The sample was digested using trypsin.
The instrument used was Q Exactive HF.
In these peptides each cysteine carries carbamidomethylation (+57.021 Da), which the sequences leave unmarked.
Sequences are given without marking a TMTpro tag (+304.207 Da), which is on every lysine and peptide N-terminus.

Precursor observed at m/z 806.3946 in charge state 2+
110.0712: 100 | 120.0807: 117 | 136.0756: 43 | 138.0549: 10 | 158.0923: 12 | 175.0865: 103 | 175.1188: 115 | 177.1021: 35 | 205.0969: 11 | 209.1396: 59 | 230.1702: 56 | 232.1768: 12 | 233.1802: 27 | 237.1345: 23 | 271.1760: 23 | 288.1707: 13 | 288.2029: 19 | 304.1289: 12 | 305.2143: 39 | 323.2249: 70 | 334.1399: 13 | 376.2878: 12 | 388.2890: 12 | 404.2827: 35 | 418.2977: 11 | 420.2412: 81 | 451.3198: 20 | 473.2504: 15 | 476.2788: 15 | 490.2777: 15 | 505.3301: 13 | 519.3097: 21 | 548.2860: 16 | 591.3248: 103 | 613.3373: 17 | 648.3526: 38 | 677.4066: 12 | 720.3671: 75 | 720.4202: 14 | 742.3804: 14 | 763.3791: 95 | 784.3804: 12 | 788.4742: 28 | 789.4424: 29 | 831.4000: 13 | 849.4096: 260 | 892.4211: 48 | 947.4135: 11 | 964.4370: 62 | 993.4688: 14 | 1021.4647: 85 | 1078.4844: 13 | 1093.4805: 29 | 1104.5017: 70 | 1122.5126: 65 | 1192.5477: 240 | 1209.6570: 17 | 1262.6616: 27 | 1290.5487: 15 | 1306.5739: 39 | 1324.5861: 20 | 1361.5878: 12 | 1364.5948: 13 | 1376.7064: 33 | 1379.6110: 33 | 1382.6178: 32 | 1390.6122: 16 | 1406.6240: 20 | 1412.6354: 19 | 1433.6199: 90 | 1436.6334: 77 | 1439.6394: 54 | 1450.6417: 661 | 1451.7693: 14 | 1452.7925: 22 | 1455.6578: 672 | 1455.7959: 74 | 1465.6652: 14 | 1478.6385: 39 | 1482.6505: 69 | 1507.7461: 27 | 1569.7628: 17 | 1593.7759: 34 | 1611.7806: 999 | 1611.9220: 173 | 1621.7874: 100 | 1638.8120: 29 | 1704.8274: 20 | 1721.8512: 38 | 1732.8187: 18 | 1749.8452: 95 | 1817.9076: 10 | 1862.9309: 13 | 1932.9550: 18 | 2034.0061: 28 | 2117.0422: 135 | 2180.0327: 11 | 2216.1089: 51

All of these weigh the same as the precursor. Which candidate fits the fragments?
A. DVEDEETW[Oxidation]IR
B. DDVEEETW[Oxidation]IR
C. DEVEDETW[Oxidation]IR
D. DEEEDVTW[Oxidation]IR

A
Matching the b and y ions to the spectrum gives 17 for A, 13 for B, 13 for C and 9 for D.

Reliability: probable
Peak identities: prec 1611.78 | y6 849.41 | y9 1192.55 | y1 175.12 | y4 591.32 | b4 763.38 | b6 1021.46 | b1 420.24 | y5 720.37 | b7-H2O 1104.50 | b7 1122.51 | y7 964.44 | b5 892.42 | whole tag 305.21 | b8-H2O 1306.57 | b3 648.35 | y8 1093.48 | y2-NH3 271.18 | b2 519.31 | b8 1324.59 | y2 288.20 | y3-NH3 473.25 | y3 490.28 | a6 993.47 | y6-H2O 831.40 | y1-NH3 158.09 | y7-NH3 947.41